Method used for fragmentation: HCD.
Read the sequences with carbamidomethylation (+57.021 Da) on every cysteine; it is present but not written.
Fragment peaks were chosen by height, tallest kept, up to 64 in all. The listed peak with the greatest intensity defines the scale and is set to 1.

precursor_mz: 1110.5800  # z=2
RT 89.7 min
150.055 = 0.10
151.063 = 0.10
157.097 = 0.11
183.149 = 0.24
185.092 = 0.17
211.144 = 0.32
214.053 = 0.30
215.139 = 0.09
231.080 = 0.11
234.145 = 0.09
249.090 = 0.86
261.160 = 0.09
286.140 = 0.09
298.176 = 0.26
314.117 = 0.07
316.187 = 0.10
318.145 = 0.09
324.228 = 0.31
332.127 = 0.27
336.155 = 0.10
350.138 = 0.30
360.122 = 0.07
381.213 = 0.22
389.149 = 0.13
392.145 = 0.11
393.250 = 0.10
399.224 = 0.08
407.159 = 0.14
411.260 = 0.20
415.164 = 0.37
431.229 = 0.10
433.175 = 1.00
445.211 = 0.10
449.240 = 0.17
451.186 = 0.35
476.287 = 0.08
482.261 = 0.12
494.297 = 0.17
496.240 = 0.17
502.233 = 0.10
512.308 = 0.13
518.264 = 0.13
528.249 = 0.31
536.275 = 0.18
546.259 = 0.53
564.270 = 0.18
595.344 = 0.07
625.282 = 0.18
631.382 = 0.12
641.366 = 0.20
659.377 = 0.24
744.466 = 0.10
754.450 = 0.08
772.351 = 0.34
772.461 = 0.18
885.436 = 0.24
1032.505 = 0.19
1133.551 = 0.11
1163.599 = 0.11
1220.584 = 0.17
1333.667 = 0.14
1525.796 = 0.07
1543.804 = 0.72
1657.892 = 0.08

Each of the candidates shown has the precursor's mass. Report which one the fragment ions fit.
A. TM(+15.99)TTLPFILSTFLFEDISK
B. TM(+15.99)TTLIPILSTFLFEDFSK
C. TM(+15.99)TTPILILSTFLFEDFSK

Candidate B.

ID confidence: 99%
Matched peaks: 183.149: IP-CO internal; 185.092: b2-CH4SO; 211.144: IP internal; 215.139: TL internal; 231.080: b2-H2O; 234.145: y2; 249.090: b2; 261.160: FL internal; 286.140: b3-CH4SO; 298.176: TTL-H2O internal; 316.187: TTL internal; 318.145: STF-H2O internal; 324.228: LIP internal; 332.127: b3-H2O; 336.155: STF internal; 350.138: b3; 381.213: y3; 392.145: FED internal; 411.260: PILS internal; 433.175: b4-H2O; 449.240: LSTF internal; 451.186: b4; 496.240: y4; 512.308: PILST internal; 536.275: a5; 546.259: b5-H2O; 564.270: b5; 625.282: y5; 659.377: PILSTF internal; 772.351: y6; 885.436: y7; 1032.505: y8; 1133.551: y9; 1220.584: y10; 1333.667: y11; 1525.796: y13-H2O; 1543.804: y13